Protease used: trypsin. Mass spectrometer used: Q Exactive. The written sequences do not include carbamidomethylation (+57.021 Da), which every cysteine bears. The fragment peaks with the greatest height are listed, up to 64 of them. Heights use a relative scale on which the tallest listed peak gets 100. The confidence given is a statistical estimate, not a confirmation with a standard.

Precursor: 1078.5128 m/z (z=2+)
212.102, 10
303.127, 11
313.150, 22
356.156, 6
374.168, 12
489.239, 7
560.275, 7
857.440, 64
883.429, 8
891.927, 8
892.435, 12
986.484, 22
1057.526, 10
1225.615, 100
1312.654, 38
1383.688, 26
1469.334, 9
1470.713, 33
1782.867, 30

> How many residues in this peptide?
22 amino acid residues.

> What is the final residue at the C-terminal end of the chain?
It is arginine (R).

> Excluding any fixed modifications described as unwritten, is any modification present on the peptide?
No.

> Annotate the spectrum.
m/z 489.239: y4
m/z 560.275: y5
m/z 857.440: y8
m/z 986.484: y9
m/z 1057.526: y10
m/z 1225.615: y12
m/z 1312.654: y13
m/z 1383.688: y14
m/z 1470.713: y15
m/z 1782.867: y18
m/z 891.927: y18^2
m/z 303.127: b3
m/z 374.168: b4
m/z 883.429: y18-NH3^2
m/z 356.156: b4-H2O
m/z 212.102: int. PN
m/z 313.150: int. PNT
m/z 892.435: y18^2+i

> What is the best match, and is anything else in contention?
TSNAPNTSASPAAEPSLAQGER
How sure: 99%
Competing matches: none close